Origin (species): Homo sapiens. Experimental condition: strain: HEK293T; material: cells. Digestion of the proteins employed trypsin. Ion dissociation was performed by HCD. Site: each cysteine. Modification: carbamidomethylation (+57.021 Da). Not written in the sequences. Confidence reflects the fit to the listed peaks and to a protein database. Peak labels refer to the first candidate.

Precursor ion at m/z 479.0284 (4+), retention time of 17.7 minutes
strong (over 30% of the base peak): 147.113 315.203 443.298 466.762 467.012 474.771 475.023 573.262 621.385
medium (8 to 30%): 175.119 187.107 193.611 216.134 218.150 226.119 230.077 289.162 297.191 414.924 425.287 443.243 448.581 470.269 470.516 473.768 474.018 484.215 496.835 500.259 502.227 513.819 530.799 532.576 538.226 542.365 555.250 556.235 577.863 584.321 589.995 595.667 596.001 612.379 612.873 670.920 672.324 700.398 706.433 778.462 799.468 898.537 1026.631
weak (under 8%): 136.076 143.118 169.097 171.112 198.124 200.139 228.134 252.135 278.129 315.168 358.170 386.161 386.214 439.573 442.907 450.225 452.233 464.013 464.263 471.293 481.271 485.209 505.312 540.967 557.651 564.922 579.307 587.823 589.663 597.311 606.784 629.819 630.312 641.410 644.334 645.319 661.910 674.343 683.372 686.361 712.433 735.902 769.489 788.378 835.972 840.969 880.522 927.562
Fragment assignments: 147.113 y1 +K | 218.150 y2 +A | 315.203 y3 +P | 443.298 y4 +K | 542.365 y5 +V | 769.489 y7 +NI | 898.537 y8 +E | 1026.631 y9 +K | 513.819 y9^2 | 577.863 y10^2 +K | 621.385 y11^2 +S | 670.920 y12^2 +V | 706.433 y13^2 +A | 471.293 y13^3 | 778.462 y15^2 +GS | 835.972 y16^2 +D | 557.651 y16^3 | 595.667 y17^3 +N | 358.170 b3 +KND | 502.227 b5 +GS | 573.262 b6 +A | 672.324 b7 +V | 629.819 b12^2 | 686.361 b13^2 +I | 735.902 b14^2 +V | 589.663 b17^3 +KPA | 200.139 y2-H2O | 297.191 y3-H2O | 425.287 y4-H2O | 880.522 y8-H2O | 505.312 y9-NH3^2 | 612.379 y11-H2O^2 | 612.873 y11-NH3^2 | 661.910 y12-H2O^2 | 226.119 b2-NH3 | 484.215 b5-H2O | 555.250 b6-H2O | 556.235 b6-NH3 | 278.129 b6-H2O^2 | 644.334 a7 | 474.771 precursor-NH3^4 | 143.118 internal-AV-CO | 169.097 internal-PA | 171.112 internal-AV | 187.107 internal-VS | 198.124 internal-SK-H2O | 216.134 internal-SK | 228.134 internal-NI | 230.077 internal-ND | 315.168 internal-GSAV | 475.023 precursor-NH3^4 isotope | 596.001 y17^3 isotope
Ranking: {"KNDGSAVSKKENIVKPAK": "99%"}
Chemical formula: C82H145N25O27
Precursor mass error: +5.4 ppm
Bonds covered: 16 of 17
Source protein: E3 ubiquitin-protein ligase RBBP6 (RBBP6, Q7Z6E9)
Protein positions: 1022-1039
Residues the ladder does not order: G4-S5